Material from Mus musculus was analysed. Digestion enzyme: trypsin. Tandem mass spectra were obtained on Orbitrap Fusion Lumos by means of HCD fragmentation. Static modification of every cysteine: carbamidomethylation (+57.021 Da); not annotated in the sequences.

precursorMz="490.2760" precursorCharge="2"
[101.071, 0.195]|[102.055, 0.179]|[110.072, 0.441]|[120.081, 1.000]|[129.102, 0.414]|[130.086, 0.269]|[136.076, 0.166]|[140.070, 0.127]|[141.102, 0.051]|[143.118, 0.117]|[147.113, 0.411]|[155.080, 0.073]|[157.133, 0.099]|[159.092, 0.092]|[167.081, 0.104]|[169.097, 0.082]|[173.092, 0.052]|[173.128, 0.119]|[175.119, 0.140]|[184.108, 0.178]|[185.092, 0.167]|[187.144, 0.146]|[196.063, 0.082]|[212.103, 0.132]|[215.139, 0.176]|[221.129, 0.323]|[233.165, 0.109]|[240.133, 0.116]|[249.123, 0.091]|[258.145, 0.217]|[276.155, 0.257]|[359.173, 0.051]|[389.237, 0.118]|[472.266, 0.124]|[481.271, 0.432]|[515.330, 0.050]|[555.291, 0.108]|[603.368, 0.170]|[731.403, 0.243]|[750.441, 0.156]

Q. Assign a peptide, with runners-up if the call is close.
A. {"QTFITLEK": "99%"}

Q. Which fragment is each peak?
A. 101.07 = a_1, 102.06 = imm. E, 120.08 = imm. F, 129.10 = y_1-H2O, 130.09 = y_1-NH3, 147.11 = y_1, 187.14 = internal-IT-CO, 212.10 = b_2-H2O, 215.14 = internal-IT, 221.13 = internal-TF-CO, 249.12 = internal-TF, 258.15 = y_2-H2O, 276.16 = y_2, 359.17 = b_3-H2O, 389.24 = y_3, 481.27 = p-H2O^2+, 603.37 = y_5, 750.44 = y_6

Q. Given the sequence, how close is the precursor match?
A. theoretical_mz=490.2766; error=-1.2 ppm.

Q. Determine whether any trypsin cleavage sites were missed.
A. No, none.

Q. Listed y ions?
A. y1, y2, y3, y5 and y6.